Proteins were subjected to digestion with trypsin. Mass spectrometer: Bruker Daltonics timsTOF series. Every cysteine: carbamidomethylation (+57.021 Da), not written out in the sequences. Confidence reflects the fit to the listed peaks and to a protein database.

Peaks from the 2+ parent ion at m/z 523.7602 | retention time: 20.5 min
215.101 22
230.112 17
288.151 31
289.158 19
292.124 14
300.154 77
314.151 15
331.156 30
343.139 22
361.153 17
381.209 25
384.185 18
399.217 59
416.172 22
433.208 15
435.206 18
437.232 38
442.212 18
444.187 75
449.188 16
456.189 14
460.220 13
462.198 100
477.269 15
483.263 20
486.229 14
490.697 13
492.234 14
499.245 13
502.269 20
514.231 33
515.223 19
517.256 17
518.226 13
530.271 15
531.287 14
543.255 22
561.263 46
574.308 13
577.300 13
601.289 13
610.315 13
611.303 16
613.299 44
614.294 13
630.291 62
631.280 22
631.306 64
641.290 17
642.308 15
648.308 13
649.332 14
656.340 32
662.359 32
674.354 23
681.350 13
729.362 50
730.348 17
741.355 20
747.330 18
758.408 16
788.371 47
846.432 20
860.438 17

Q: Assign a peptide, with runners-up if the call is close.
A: ADIVMTQTPA, 0.98

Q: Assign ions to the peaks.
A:
288.151 y_3+
300.154 b_3+
331.156 TQT internal
343.139 MTQ-H2O internal
361.153 MTQ internal
381.209 b_4-H2O+
399.217 b_4+
460.220 VMTQ internal
462.198 MTQT internal
499.245 y_5-H2O+
517.256 y_5+
530.271 b_5+
613.299 b_6-H2O+
630.291 y_6-H2O+
631.280 y_6-NH3+
631.306 b_6+
648.308 y_6+
729.362 y_7-H2O+
730.348 y_7-NH3+
741.355 b_7-H2O+
860.438 y_8+

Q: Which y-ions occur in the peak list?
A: y3, y5, y6 and y8.

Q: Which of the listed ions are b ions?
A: b3, b4, b5 and b6.

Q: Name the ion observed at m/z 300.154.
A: At m/z 300.154 the ion is b_3+, which denotes the first 3 residues (ADI), charge 1+.